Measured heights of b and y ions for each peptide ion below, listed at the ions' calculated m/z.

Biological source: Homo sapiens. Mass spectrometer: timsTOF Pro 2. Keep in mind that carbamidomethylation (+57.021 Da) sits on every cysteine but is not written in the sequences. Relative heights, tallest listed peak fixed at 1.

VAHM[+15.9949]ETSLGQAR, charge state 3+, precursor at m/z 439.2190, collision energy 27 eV
308.172,0.691 [b3]
374.215,0.551 [y3]
431.236,0.776 [y4]
443.210,0.636 [b8++]
455.207,0.710 [b4]
544.320,1.000 [y5]
631.352,0.336 [y6]

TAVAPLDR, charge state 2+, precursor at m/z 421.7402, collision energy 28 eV
403.230,0.504 [y3]
500.283,1.000 [y4]
571.320,0.488 [y5]
670.388,0.512 [y6]
741.425,0.318 [y7]

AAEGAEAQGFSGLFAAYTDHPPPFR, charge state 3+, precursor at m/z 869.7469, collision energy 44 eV
272.124,0.422 [b3]
329.146,0.753 [b4]
400.183,0.545 [b5]
419.240,0.435 [y3]
433.219,0.636 [y7++]
516.293,0.773 [y4]
529.225,0.636 [b6]
565.275,0.617 [y9++]
600.262,0.643 [b7]
600.793,0.532 [y10++]
613.346,0.864 [y5]
636.312,0.656 [y11++]
709.846,0.624 [y12++]
728.321,0.539 [b8]
750.405,0.552 [y6]
766.388,0.474 [y13++]
794.899,0.487 [y14++]
838.415,0.377 [y15++]
865.432,0.351 [y7]
911.949,0.682 [y16++]
940.460,0.403 [y17++]
966.479,0.292 [y8]
1004.489,0.857 [y18++]
1040.008,1.000 [y19++]
1104.529,0.156 [y20++]
1129.542,0.403 [y9]
1140.048,0.286 [y21++]
1168.558,0.559 [y22++]
1200.580,0.214 [y10]
1268.598,0.247 [y24++]
1271.617,0.305 [y11]
1418.685,0.247 [y12]
1478.691,0.526 [b16]
1588.791,0.390 [y14]

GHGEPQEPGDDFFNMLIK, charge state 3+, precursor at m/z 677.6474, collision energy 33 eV
368.156,0.682 [b7++]
373.281,0.525 [y3]
381.152,0.380 [b4]
478.204,0.324 [b5]
504.321,0.475 [y4]
606.263,0.374 [b6]
618.364,0.151 [y5]
648.818,1.000 [y11++]
707.289,0.218 [b13++]
735.306,0.592 [b7]
765.433,0.380 [y6]
825.895,0.391 [y14++]
886.373,0.570 [b16++]
912.501,0.318 [y7]
942.915,0.374 [b17++]
1004.407,0.134 [b10]
1027.528,0.380 [y8]
1119.434,0.559 [b11]
1142.555,0.302 [y9]
1199.577,0.357 [y10]
1266.502,0.296 [b12]
1296.629,0.452 [y11]

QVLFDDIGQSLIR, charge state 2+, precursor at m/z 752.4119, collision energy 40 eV
228.134,0.535 [b2]
341.218,0.634 [b3]
488.287,0.584 [b4]
488.319,1.000 [y4]
616.378,0.423 [y5]
673.399,0.521 [y6]
786.483,0.380 [y7]
831.425,0.366 [b7]
888.446,0.289 [b8]
901.510,0.965 [y8]
1016.505,0.275 [b9]
1016.537,0.070 [y9]
1103.537,0.310 [b10]
1163.605,0.183 [y10]
1276.690,0.155 [y11]